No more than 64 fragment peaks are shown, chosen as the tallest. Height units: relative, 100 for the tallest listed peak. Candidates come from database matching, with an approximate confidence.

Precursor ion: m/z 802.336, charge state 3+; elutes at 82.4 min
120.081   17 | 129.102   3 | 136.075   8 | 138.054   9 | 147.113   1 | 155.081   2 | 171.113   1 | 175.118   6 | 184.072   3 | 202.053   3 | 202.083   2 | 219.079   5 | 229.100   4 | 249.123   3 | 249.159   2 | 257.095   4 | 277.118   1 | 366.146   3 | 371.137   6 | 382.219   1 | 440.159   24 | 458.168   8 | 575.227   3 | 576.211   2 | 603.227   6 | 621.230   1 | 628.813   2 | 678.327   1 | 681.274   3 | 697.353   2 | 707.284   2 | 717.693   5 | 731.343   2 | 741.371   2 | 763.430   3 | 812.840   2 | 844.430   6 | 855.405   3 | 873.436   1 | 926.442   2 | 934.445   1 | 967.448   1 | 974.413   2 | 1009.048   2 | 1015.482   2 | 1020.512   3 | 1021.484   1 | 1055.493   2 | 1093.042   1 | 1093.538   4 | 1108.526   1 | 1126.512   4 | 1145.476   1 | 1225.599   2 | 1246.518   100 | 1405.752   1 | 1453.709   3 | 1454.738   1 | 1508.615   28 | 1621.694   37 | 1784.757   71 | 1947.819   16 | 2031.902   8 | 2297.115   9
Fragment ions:
y1 +R: 175.118
y10: 1246.518
y11++ +D: 681.274
y12 +F: 1508.615
y13 +I: 1621.694
y14 +Y: 1784.757
y15 +Y: 1947.819
y15++: 974.413
b2 +C[+39.9949]L: 257.095
b3 +N: 371.137
b4 +S: 458.168
b5 +Y: 621.230
b4-H2O: 440.159
a2: 229.100
internal NS-H2O: 184.072
internal NS: 202.083
F immonium: 120.081
Y immonium: 136.075
Assignment: C[+39.9949]LNSYYIFDPNGRDENC[+57.0215]ER
Posterior probability: 0.75
Next best: -
Observed mass: 2403.986 Da

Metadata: The sample originates from Drosophila melanogaster. The sample: strain: w1118; material: sperm from seminal vesicles; time: 7 days old; medium: cornmeal medium. The proteins were cleaved with trypsin. Measured on Q Exactive.